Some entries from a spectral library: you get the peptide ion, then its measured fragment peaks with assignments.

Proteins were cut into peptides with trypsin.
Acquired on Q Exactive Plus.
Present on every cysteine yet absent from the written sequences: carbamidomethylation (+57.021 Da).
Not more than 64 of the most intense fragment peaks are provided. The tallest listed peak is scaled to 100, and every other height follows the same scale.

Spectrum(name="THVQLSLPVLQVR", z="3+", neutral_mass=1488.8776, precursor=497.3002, ms2=[(110.0717, 1, "Imm-H"), (169.1333, 13, "int PV-CO"), (175.1191, 2, "y1"), (183.1126, 1), (195.0878, 1), (197.1285, 6, "int PV"), (228.1335, 2, "int VQ"), (239.1131, 7, "b2"), (274.1862, 2, "y2"), (302.1636, 1), (310.2110, 1, "int LPV"), (310.6798, 1), (311.1736, 1), (338.1817, 8, "b3"), (341.2186, 2, "int VQL"), (402.2462, 7, "y3"), (466.2395, 12, "b4"), (515.3288, 34, "y4"), (535.2623, 1), (551.3277, 2, "a5"), (579.3237, 9, "b5"), (614.3972, 19, "y5"), (648.3438, 29, "b6-H2O"), (666.3569, 17, "b6"), (694.4230, 2, "y6-NH3"), (711.4494, 100, "y6"), (751.4423, 2, "a7"), (761.4258, 9, "b7-H2O"), (779.4384, 6, "b7"), (824.5298, 3, "y7")])
Est. probability: 99%

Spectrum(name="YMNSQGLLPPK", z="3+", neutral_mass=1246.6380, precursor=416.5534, ms2=[(87.1002, 9), (89.0603, 21), (97.2578, 8), (101.0712, 8, "Imm-Q"), (103.0393, 19), (110.0713, 20), (112.0873, 9), (112.9906, 10), (113.9987, 8), (115.0870, 9), (120.0810, 79), (129.1021, 24, "y1-H2O"), (130.0861, 11, "y1-NH3"), (133.0857, 27), (136.0756, 52, "Imm-Y"), (147.1126, 24, "y1"), (152.0705, 10), (158.0930, 7), (159.0918, 9), (170.0601, 6), (171.1120, 17, "y3++"), (175.1191, 34), (177.1121, 6), (178.0531, 9), (183.1496, 14), (193.0974, 18), (199.1805, 11), (205.9572, 8), (210.0250, 14), (211.1444, 10), (212.0209, 7), (219.1492, 7), (220.9262, 12), (233.1637, 8), (244.1651, 36, "y2"), (265.9598, 16), (267.1158, 10, "a2"), (280.1397, 7), (295.1092, 7, "b2"), (298.9392, 12), (322.1863, 17), (341.1794, 9), (341.2172, 100, "y3"), (361.1871, 10), (377.1913, 6), (385.1884, 7), (399.2245, 7), (418.1996, 20), (430.7222, 13), (433.2479, 9), (446.2747, 8), (454.3002, 19, "y4"), (485.2511, 17), (501.2456, 11), (515.7682, 8), (602.3057, 9), (605.3470, 8), (624.4113, 7, "y6"), (632.3175, 8), (648.3087, 6), (655.3462, 7), (693.3878, 7), (860.4351, 12), (1013.5315, 15)])
Est. probability: 99%

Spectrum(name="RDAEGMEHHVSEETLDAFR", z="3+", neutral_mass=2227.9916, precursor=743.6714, ms2=[(175.1183, 3, "y1"), (178.0529, 1), (201.1218, 1), (210.0249, 1), (228.0420, 1), (241.9919, 1), (246.1544, 3), (261.4417, 1), (272.1349, 1, "b2"), (283.4985, 1), (323.1468, 1), (393.2231, 5, "y3"), (463.6910, 2, "b8++"), (560.2799, 10), (567.7601, 2), (578.7958, 1), (616.2642, 1, "b11-H2O++"), (625.2731, 2, "b11++"), (629.8266, 1), (637.7762, 1), (652.3142, 6, "y11++"), (659.3443, 4), (674.3688, 2), (689.7901, 2, "b12++"), (711.3370, 2), (721.3692, 5), (726.3336, 2), (737.6751, 2, "precursor-H2O+++"), (737.9980, 2, "precursor-NH3+++"), (754.8246, 1), (789.3168, 4, "b7"), (851.4323, 1, "y7"), (918.8748, 2), (919.4072, 1), (926.3761, 14, "b8"), (980.4706, 2, "y8"), (1035.4426, 8, "a9"), (1063.4357, 16, "b9"), (1067.4991, 20, "y9"), (1085.9861, 1), (1162.5077, 10, "b10"), (1166.5692, 10, "y10"), (1303.6189, 2, "y11"), (1318.5457, 1), (2228.9834, 100, "precursor")])
Est. probability: 99%